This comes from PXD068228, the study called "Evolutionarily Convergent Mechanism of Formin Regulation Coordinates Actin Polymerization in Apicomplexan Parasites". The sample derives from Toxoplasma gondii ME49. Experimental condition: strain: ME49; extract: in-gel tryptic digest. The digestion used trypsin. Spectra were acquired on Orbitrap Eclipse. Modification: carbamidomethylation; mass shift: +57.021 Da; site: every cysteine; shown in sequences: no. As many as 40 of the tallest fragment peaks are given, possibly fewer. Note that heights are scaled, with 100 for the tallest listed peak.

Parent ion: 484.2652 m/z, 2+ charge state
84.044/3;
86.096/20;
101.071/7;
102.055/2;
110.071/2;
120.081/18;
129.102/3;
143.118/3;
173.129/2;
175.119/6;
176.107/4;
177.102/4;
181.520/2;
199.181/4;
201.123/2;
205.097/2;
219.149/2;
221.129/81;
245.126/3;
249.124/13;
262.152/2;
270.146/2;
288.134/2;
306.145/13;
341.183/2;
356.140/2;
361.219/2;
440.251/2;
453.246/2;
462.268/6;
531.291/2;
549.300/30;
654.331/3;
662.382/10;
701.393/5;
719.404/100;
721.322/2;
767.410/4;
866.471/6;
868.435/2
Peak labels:
175.119 → y1
262.152 → y2
361.219 → y3
462.268 → y4
549.300 → y5
662.382 → y6
719.404 → y7
866.471 → y8
249.124 → b2
306.145 → b3
245.126 → y2-NH3
531.291 → y5-H2O
701.393 → y7-H2O
288.134 → b3-H2O
221.129 → a2
173.129 → int LS-CO
177.102 → int FG-CO
201.123 → int LS
205.097 → int FG
86.096 → immonium L/I
120.081 → immonium F
Best match: TFGLSTVSR
Assignment confidence: 99%
Share of listed intensity explained: 86%
Bonds covered: 8 of 8
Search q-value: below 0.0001
Neutral mass: 966.516 Da
Order not shown by the fragments: none